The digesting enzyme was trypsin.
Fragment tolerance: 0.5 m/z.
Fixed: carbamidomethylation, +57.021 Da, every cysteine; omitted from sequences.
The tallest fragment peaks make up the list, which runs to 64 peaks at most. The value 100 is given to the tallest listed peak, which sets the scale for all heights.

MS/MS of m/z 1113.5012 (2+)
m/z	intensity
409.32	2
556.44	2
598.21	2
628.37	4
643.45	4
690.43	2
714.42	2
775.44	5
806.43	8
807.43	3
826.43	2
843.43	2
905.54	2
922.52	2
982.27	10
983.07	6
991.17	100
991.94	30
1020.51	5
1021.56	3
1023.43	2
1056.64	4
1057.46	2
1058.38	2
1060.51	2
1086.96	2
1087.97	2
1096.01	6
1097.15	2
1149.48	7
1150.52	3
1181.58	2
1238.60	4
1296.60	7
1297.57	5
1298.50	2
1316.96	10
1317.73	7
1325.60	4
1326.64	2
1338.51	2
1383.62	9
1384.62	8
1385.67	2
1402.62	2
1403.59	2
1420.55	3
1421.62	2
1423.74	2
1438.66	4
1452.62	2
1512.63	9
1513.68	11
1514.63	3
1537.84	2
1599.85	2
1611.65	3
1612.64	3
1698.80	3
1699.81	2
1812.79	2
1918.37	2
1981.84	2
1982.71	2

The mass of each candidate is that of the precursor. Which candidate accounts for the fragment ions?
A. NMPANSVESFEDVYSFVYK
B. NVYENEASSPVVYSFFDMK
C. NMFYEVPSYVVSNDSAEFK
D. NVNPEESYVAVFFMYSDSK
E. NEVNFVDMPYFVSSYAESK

A, NMPANSVESFEDVYSFVYK.

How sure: 99%
Explained peaks: y3 = 409.32; y4 = 556.44; b6-NH3 = 598.21; y5 = 643.45; y6 = 806.43; y6 iso1 = 807.43; y7 = 905.54; y17-H2O 2+ = 982.27; y17 2+ = 991.17; y8 = 1020.51; y8 iso1 = 1021.56; y18 2+ = 1056.64; y9 = 1149.48; y9 iso1 = 1150.52; y10 = 1296.60; y10 iso1 = 1297.57; y11 = 1383.62; y11 iso1 = 1384.62; b13-H2O = 1402.62; b13-NH3 = 1403.59; b13 = 1420.55; b13 iso1 = 1421.62; y12 = 1512.63; y13 = 1611.65; y13 iso1 = 1612.64; y14 = 1698.80; y14 iso1 = 1699.81